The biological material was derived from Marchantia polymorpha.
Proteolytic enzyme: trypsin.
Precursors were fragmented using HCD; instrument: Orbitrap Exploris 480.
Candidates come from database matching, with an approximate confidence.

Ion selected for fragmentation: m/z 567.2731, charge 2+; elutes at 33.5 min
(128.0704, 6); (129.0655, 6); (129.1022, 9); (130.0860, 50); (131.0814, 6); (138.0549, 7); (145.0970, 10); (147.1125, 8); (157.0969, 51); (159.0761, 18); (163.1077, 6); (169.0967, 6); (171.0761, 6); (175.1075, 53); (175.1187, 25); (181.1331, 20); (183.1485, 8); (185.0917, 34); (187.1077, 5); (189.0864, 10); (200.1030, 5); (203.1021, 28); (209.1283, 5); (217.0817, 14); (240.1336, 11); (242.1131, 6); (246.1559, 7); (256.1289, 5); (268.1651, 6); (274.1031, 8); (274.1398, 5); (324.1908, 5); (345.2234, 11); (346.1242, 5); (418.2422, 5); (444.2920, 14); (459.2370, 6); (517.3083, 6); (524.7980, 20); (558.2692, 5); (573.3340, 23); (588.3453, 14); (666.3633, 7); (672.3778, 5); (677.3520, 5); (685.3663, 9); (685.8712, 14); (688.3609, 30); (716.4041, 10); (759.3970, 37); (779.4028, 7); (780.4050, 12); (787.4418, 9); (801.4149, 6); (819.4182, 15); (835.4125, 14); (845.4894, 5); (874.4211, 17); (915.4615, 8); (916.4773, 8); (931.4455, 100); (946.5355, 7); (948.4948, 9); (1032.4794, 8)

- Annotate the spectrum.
  int TG-CO (131.0814), int TG (159.0761), a2 (175.1075), y1 (175.1187), b2-H2O (185.0917), b2 (203.1021), b3-H2O (242.1131), y2 (246.1559), int TGD (274.1031), y3 (345.2234), y4 (444.2920), p-H2O²⁺ (558.2692), y5 (573.3340), y6 (688.3609), y7 (759.3970), y8 (874.4211), y9 (931.4455)

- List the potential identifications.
  1. TTGDADEVVAR (99%)

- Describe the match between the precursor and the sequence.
  The calculated m/z is 567.2753, so the error is -3.9 ppm.

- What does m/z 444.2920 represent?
  Ion y4 is the peak at m/z 444.2920: the last 4 residues (VVAR), charge 1+.

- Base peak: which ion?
  The peak at m/z 931.4455 is y9: the last 9 residues (GDADEVVAR), charge 1+.